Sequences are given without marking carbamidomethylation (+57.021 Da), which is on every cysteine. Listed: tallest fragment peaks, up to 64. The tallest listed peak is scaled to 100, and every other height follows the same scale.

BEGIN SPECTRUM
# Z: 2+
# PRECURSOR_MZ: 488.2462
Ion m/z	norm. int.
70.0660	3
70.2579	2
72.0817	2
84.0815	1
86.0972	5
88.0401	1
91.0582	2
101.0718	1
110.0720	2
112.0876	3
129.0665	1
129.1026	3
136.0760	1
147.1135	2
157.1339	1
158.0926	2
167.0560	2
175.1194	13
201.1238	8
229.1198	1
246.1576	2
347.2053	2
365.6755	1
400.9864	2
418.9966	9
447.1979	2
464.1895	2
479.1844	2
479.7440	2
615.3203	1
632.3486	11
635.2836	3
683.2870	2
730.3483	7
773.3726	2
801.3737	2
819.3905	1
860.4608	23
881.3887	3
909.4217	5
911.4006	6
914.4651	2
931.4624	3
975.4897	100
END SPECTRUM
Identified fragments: 86.0972 (imm(L/I)), 88.0401 (a1), 112.0876 (imm(R-NH3)), 158.0926 (y1-NH3), 175.1194 (y1), 201.1238 (a2), 229.1198 (b2), 246.1576 (y2), 347.2053 (y3), 365.6755 (b6++), 615.3203 (y5-NH3), 632.3486 (y5), 730.3483 (b6), 801.3737 (b7), 860.4608 (y7), 975.4897 (parent)
Interpretation: DLDRETAR
P(correct): 99%
Modified residues: none
Monoisotopic mass: 974.4781 Da
Precursor error: -0.3 ppm
Matched intensity: 72%
From protein: DNA-binding protein YbiB (ybiB, A0A7H8UJ02)
Observed mass: 974.478 Da
Residues whose order the peaks leave open: R4-E5

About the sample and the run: The sample analysed here came from Enterobacter cloacae. Digestion enzyme: trypsin. Tandem mass spectra were obtained on Q Exactive Plus. Fragment m/z values are singly charged equivalents where a charge could be assigned, and as recorded otherwise.